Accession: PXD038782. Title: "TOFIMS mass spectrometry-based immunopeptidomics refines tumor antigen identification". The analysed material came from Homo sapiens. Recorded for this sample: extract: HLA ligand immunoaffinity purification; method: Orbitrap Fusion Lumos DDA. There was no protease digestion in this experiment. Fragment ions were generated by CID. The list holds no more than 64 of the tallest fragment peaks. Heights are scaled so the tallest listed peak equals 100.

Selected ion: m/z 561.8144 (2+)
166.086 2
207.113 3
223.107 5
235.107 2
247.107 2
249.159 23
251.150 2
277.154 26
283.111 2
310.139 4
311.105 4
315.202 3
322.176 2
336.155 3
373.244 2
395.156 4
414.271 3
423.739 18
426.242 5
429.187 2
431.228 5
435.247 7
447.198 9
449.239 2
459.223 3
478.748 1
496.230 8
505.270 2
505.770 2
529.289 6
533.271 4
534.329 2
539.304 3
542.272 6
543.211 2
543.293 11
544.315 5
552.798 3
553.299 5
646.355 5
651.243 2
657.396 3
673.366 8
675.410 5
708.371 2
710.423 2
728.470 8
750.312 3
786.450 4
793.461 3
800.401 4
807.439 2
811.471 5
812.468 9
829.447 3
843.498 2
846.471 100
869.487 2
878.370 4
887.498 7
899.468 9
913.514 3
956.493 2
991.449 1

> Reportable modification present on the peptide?
The answer is no.

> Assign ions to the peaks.
y1: 166.086
y3: 395.156
y7: 846.471
y7(2+): 423.739
y8(2+): 505.270
b2: 277.154
b6: 728.470
b7: 843.498
y7-NH3: 829.447
a2: 249.159
parent-NH3(2+): 553.299
y8(2+) M+1: 505.770

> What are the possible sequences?
IYPKLLDNF - confident, 99%
Another precursor seems to contribute: M(ox)YTKLFVGF/2 at m/z 561.29, with y2 223.107, b2 311.105, y3 322.176, y6 710.423, b6 800.401, y7 811.471, b7 899.468, b8 956.493